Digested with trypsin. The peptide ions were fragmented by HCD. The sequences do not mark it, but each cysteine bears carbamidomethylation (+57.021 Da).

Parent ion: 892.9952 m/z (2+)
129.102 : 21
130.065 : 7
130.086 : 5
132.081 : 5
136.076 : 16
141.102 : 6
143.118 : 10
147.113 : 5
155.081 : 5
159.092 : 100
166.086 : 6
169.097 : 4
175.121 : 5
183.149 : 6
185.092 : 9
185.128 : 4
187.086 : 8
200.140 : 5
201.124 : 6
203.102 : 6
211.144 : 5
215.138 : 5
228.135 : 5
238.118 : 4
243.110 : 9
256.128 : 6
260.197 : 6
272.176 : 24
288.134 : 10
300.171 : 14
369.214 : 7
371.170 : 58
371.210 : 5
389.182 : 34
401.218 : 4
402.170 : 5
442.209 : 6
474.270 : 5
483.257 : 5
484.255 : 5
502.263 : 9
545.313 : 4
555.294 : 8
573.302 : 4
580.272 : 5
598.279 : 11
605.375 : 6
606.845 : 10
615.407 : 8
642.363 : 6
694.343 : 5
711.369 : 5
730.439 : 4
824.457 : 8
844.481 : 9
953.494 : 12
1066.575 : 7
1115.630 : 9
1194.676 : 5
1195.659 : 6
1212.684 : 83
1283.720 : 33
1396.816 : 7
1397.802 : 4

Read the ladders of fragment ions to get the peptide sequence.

The precursor's neutral mass is 1783.976 Da, given m/z 892.9952 and charge 2+.

y-ion ladder, read starting at the C-terminus, from H2O plus a proton (19.018):
y1 147.113: +128.095 = K
y2 260.197: +113.084 = L/I
y? 615.407: +355.210 = residues left unassigned
y? 730.439: +115.032 = D
y? 844.481: +114.042 = N
y? 1115.630: +271.149 = residues left unassigned
y? 1212.684: +97.054 = P
y? 1283.720: +71.036 = A
y? 1396.816: +113.096 = L/I
From the last y ion to the intact peptide (MH+): 388.17 = residues left unassigned

In the b series, reading runs from the N-terminus and begins at a proton (1.007):
b2 203.102: +202.095 = a gap that may be A + M, or T + T (this step gives no order)
b3 389.182: +186.080 = W
b4 502.263: +113.081 = L/I
b5 573.302: +71.039 = A

From these steps alone: <202.095>WLAP<271.149>ND<355.210>LK. L is written for L/I.

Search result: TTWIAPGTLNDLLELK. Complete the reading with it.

202.095 Da is TT, whose residues add up to 202.095.
271.149 Da is GTL, whose residues add up to 271.153.
355.210 Da is LLE, whose residues add up to 355.211.
The whole peptide comes to 1783.972 Da, against 1783.976 measured.

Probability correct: 0.99
Fragment annotation: Imm-W at 159.09, y11 at 1212.68, b3-H2O at 371.17, b3 at 389.18, y12 at 1283.72, internal WI-CO at 272.18, y1-H2O at 129.10, internal WI at 300.17, internal PGTLND at 598.28, y11++ at 606.85, internal TW at 288.13, b4 at 502.26, y10 at 1115.63, y7 at 844.48, b2-H2O at 185.09, y5 at 615.41, b5-H2O at 555.29, y13 at 1396.82, internal PGTL at 369.21, b2 at 203.10, y11-NH3 at 1195.66, y12++ at 642.36, internal PGT at 256.13, y2 at 260.20, internal AP-CO at 141.10, y1 at 147.11, internal LN-CO at 200.14, b4-H2O at 484.26, y1-NH3 at 130.09, internal TL at 215.14, y11-H2O at 1194.68, internal PG at 155.08, internal WIA at 371.21, a4 at 474.27, internal LN at 228.14, internal PGTLN at 483.26, internal PGT-H2O at 238.12, internal IA at 185.13, internal AP at 169.10, b5 at 573.30, internal TWI at 401.22, y6 at 730.44